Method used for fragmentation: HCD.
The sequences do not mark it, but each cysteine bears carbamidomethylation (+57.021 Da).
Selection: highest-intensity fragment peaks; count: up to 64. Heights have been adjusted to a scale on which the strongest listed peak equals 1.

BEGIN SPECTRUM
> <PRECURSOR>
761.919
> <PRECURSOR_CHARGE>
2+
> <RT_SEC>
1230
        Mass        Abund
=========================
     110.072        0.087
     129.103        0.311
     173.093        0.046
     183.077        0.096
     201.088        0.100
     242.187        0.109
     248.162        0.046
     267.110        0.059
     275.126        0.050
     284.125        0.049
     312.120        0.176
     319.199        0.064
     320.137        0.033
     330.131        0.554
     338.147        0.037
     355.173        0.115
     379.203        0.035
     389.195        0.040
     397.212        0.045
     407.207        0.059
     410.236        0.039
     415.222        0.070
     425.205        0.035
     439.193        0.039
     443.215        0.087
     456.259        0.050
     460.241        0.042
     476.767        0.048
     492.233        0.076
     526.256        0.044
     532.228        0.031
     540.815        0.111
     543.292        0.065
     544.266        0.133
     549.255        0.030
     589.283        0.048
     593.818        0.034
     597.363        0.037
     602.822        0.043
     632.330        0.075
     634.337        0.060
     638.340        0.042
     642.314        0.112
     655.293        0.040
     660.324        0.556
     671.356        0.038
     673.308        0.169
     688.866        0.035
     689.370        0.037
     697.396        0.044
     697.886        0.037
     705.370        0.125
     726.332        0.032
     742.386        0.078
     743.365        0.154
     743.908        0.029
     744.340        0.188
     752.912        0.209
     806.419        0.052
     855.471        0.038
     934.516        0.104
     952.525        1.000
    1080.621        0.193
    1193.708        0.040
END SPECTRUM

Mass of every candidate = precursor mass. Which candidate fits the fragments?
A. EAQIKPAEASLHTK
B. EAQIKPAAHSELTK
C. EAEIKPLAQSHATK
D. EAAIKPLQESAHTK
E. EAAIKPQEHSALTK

The answer is C, EAEIKPLAQSHATK.

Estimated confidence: 99%
Matched peaks: 110.07 -> H immonium, 129.10 -> y1-18, 173.09 -> a2, 183.08 -> b2-18, 201.09 -> b2, 242.19 -> int. IK, 248.16 -> y2, 312.12 -> b3-18, 319.20 -> y3, 330.13 -> b3, 415.22 -> a4, 425.21 -> b4-18, 443.22 -> b4, 456.26 -> y4, 476.77 -> y9(2+), 540.82 -> y10(2+), 543.29 -> y5, 593.82 -> b11-18(2+), 602.82 -> b11(2+), 634.34 -> int. PLAQSH, 638.34 -> b12(2+), 671.36 -> y6, 688.87 -> b13(2+), 689.37 -> b13(2+)+i, 697.40 -> y13(2+), 742.39 -> y7, 752.91 -> p-18(2+), 855.47 -> y8, 934.52 -> y9-18, 952.53 -> y9, 1080.62 -> y10, 1193.71 -> y11